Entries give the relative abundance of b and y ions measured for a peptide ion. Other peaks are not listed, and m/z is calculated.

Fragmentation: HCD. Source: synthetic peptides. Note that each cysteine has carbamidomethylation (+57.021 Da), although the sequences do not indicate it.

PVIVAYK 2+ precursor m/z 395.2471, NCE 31
147.113 | 31 = y1; 197.128 | 69 = b2; 240.644 | 1 = y4^2; 297.186 | 1 = y5^2
310.176 | 32 = y2; 310.213 | 18 = b3; 346.721 | 1 = y6^2; 381.213 | 42 = y3
409.281 | 8 = b4; 480.282 | 45 = y4; 593.366 | 100 = y5; 692.434 | 43 = y6

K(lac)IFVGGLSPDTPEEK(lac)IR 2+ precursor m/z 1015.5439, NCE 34
175.119 | 37 = y1; 288.203 | 6 = y2; 314.207 | 80 = b2; 461.276 | 58 = b3
488.319 | 16 = y3; 560.344 | 5 = b4; 578.796 | 2 = y9^2; 617.362 | 19 = y4
617.366 | 19 = b5; 674.387 | 4 = b6; 746.404 | 2 = y5; 843.457 | 42 = y6
944.505 | 100 = y7; 1059.532 | 11 = y8; 1156.584 | 97 = y9; 1243.616 | 66 = y10
1356.701 | 14 = y11; 1413.722 | 30 = y12; 1413.726 | 30 = b13; 1470.743 | 96 = y13
1569.812 | 33 = y14; 1716.880 | 23 = y15

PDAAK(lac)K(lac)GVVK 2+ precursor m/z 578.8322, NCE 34
147.113 | 64 = y1; 213.087 | 100 = b2; 246.181 | 41 = y2; 284.124 | 55 = b3
345.250 | 5 = y3; 355.161 | 20 = b4; 378.200 | 5 = b6^2; 402.271 | 54 = y4
406.711 | 6 = b7^2; 555.277 | 26 = b5; 602.387 | 60 = y5; 755.393 | 13 = b6
802.503 | 48 = y6; 812.415 | 17 = b7; 873.540 | 45 = y7; 911.483 | 6 = b8
944.578 | 59 = y8; 1059.604 | 64 = y9

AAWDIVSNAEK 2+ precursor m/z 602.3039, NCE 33
143.081 | 18 = b2; 147.113 | 22 = y1; 276.155 | 10 = y2; 329.161 | 8 = b3
347.193 | 12 = y3; 444.188 | 26 = b4; 461.235 | 14 = y4; 548.267 | 58 = y5
557.272 | 5 = b5; 647.336 | 78 = y6; 760.420 | 50 = y7; 875.447 | 100 = y8
1061.526 | 22 = y9; 1132.563 | 3 = y10

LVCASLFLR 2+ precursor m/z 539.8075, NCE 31
175.119 | 13 = y1; 213.160 | 20 = b2; 288.203 | 4 = y2; 373.190 | 7 = b3
433.731 | 7 = y7^2; 435.271 | 11 = y3; 483.266 | 4 = y8^2; 548.355 | 8 = y4
635.388 | 35 = y5; 706.425 | 39 = y6; 791.412 | 1 = b7; 866.455 | 100 = y7
965.524 | 11 = y8

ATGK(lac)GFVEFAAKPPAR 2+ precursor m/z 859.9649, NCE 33
173.092 | 6 = b2; 175.119 | 8 = y1; 230.114 | 1 = b3; 246.156 | 1 = y2
343.209 | 7 = y3; 429.253 | 1 = y8^2; 430.230 | 5 = b4; 440.262 | 100 = y4
487.251 | 3 = b5; 493.775 | 1 = y9^2; 543.309 | 1 = y10^2; 568.357 | 14 = y5
616.843 | 1 = y11^2; 634.320 | 5 = b6; 639.394 | 15 = y6; 645.354 | 4 = y12^2
710.431 | 20 = y7; 733.388 | 4 = b7; 745.412 | 4 = y13^2; 773.922 | 5 = y14^2
824.446 | 3 = y15^2; 857.499 | 29 = y8; 862.430 | 2 = b8; 986.542 | 43 = y9
1009.499 | 2 = b9; 1080.536 | 2 = b10; 1085.610 | 34 = y10; 1151.573 | 2 = b11
1232.679 | 14 = y11; 1289.700 | 47 = y12; 1376.721 | 1 = b13; 1489.816 | 1 = y13
1546.838 | 4 = y14

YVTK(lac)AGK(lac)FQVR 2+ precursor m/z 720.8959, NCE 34
175.119 | 31 = y1; 263.139 | 22 = b2; 274.187 | 5 = y2; 364.187 | 7 = b3
402.246 | 9 = y3; 539.306 | 6 = y8^2; 549.314 | 16 = y4; 589.830 | 3 = y9^2
749.430 | 8 = y5; 806.452 | 69 = y6; 877.489 | 100 = y7; 1077.605 | 29 = y8
1178.653 | 57 = y9

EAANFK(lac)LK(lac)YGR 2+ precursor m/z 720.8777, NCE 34
175.119 | 24 = y1; 201.087 | 22 = b2; 232.140 | 28 = y2; 272.124 | 7 = b3
386.167 | 4 = b4; 395.204 | 47 = y3; 454.764 | 2 = y6^2; 528.298 | 5 = y7^2
533.235 | 4 = b5; 595.320 | 64 = y4; 605.311 | 3 = b9^2; 708.404 | 100 = y5
733.352 | 2 = b6; 846.436 | 1 = b7; 908.520 | 86 = y6; 1055.588 | 59 = y7
1169.631 | 46 = y8; 1240.668 | 22 = y9; 1311.706 | 2 = y10

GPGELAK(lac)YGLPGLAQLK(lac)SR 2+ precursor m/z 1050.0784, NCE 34
155.081 | 5 = b2; 175.119 | 14 = y1; 212.103 | 9 = b3; 262.151 | 6 = y2
341.146 | 12 = b4; 454.230 | 7 = b5; 462.267 | 3 = y3; 525.267 | 7 = b6
575.351 | 3 = y4; 725.383 | 6 = b7; 774.447 | 7 = y6; 944.552 | 4 = y8
1041.605 | 100 = y9; 1154.689 | 7 = y10; 1211.711 | 54 = y11; 1374.774 | 48 = y12
1574.890 | 17 = y13; 1645.927 | 13 = y14